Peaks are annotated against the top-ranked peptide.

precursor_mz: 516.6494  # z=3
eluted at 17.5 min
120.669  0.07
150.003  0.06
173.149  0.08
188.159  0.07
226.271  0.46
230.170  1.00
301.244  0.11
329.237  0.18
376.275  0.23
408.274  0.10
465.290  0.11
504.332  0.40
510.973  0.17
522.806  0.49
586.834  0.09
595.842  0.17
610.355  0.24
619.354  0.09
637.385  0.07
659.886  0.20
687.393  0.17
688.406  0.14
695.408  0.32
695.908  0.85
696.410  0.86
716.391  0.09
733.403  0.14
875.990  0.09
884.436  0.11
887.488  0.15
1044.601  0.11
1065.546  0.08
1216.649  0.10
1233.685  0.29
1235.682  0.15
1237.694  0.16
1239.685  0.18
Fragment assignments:
230.170 → intact tag
301.244 → a1
329.237 → b1
376.275 → y1
408.274 → b3^2
465.290 → b4^2
504.332 → y2
510.973 → precursor-NH3^3
522.806 → b5^2
586.834 → b6^2
610.355 → y6^2
619.354 → y3
733.403 → y4
1044.601 → b5
Shortlist:
1. [+229.1629]-VK[+229.1629]ENDQK[+229.1629] (prob. 99%)
Calculated monoisotopic mass: 1546.9287 Da | Error: -1.5 ppm | Share of listed intensity explained: 41% | Backbone bonds with an ion: 5 of 6 | From protein: Large ribosomal subunit protein eL21 (RPL21, P46778)

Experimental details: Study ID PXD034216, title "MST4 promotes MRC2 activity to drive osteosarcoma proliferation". The sample derives from Homo sapiens. Sample details: strain: SaOS-2; material: osteosarcoma cells; tmt mix: MST4 overexpression and empty vector control, three replicates each. Proteins were subjected to digestion with trypsin. Acquired on Orbitrap Fusion with HCD.